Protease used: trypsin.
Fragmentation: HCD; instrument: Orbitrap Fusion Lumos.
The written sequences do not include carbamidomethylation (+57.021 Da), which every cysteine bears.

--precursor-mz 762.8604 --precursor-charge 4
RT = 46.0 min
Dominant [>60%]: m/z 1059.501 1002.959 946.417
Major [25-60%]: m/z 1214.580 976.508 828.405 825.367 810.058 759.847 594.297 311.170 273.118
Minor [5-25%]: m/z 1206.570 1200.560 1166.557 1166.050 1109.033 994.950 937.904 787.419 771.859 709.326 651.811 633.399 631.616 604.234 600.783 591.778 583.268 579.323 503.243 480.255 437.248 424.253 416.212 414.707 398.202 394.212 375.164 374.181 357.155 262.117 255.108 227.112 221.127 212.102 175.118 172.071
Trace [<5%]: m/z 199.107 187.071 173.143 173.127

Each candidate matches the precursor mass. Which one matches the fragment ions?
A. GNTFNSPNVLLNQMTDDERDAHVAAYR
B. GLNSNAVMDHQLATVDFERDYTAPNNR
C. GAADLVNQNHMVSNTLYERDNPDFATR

Option: A; peptide: GNTFNSPNVLLNQMTDDERDAHVAAYR. Matched b and y ion counts: 19 for A, 1 for B and 1 for C.

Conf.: 0.99
Annotated peaks: 175.118: y1; 480.255: y4; 579.323: y5; 787.419: y7; 394.212: y7 2+; 594.297: y10 2+; 651.811: y11 2+; 709.326: y12 2+; 759.847: y13 2+; 825.367: y14 2+; 946.417: y16 2+; 1002.959: y17 2+; 1059.501: y18 2+; 1109.033: y19 2+; 1166.050: y20 2+; 1214.580: y21 2+; 810.058: y21 3+; 172.071: b2; 273.118: b3; 937.904: y16-NH3 2+; 255.108: b3-H2O; 604.234: b6-NH3; 187.071: int DA; 212.102: int PN; 262.117: int FN; 311.170: int PNV; 398.202: int SPNV; 424.253: int PNVL; 1166.557: y20 2+ 13C